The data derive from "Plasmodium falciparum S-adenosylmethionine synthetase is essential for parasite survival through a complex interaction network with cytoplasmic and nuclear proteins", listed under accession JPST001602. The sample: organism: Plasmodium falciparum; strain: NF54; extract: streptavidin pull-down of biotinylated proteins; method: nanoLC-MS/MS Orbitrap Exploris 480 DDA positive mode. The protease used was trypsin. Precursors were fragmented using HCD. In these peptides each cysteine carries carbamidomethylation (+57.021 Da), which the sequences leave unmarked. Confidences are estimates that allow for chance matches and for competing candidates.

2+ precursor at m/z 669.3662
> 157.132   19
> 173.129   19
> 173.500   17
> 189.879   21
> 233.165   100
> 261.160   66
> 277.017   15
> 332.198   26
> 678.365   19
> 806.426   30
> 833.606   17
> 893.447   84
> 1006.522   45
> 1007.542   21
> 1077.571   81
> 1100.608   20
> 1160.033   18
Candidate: FLALSQNLFER (confidence 99%)
Modifications: none | Chemical formula: C62H96N16O17 | Bond coverage: 5 of 10 | Neutral mass: 1336.718 Da | Cleavage: one end was not made by the enzyme | Stretches of unproven order: F1-L2, N7-R11
Annotation: a2 = 233.165 | y7 = 893.447 | y9 = 1077.571 | b2 = 261.160 | y8 = 1006.522 | y6 = 806.426 | b3 = 332.198 | y5 = 678.365